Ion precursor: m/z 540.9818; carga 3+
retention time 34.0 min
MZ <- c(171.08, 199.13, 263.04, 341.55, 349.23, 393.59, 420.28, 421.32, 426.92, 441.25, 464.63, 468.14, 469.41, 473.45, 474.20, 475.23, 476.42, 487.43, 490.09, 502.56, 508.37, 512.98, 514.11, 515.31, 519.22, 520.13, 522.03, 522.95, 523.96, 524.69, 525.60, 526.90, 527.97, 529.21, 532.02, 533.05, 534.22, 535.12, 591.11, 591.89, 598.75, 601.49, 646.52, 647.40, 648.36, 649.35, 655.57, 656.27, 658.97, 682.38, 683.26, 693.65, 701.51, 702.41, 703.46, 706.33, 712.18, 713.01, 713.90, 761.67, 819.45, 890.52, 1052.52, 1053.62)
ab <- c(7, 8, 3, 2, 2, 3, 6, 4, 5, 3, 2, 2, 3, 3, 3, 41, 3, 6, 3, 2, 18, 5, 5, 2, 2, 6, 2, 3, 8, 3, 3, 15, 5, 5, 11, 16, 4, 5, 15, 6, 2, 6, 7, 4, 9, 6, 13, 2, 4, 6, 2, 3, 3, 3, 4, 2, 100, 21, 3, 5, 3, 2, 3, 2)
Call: VVLEKPIGHDLASSR, very strong, 99%
Elemental formula: C71H121N21O22; Calculated mass: 1619.8995 Da; Bonds covered: 9 of 14; Neutral mass: 1619.924 Da; Order taken from the database: P6-H9, S13-R15
Matched peaks:
mz,ion
171.08,a2
199.13,b2
349.23,y3
420.28,y4
441.25,b4
475.23,y13(3+)
487.43,b9(2+)
508.37,y14(3+)
526.90,y10(2+)
533.05,y5
534.22,y5 iso1
591.11,y11(2+)
601.49,b11(2+)
648.36,y6
655.57,y12(2+)
712.18,y13(2+)
1052.52,y10
1053.62,y10 iso1

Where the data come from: Protein cleavage by trypsin. How were the spectra acquired? On Orbitrap Fusion, using CID. Fragment masses are of low resolution, good to about 0.5 m/z.